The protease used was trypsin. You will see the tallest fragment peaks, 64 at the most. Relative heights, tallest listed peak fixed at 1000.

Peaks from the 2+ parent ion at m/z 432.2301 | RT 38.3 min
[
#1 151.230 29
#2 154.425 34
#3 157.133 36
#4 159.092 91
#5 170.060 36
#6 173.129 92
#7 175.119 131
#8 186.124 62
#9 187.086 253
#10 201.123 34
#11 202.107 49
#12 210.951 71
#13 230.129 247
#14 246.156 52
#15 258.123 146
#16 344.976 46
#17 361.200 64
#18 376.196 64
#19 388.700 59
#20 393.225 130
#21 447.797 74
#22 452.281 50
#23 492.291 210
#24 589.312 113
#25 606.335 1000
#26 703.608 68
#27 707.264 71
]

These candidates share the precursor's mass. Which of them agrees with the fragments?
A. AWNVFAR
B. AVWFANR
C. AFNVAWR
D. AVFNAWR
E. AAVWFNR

Candidate A. Matching b and y ions: 6 for A, 1 for B, 2 for C, 2 for D and 1 for E.

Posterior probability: 99%
Identified fragments: imm(W) (159.092); y1 (175.119); a2 (230.129); y2 (246.156); b2 (258.123); y3-NH3 (376.196); y3 (393.225); y4 (492.291); y5-NH3 (589.312); y5 (606.335)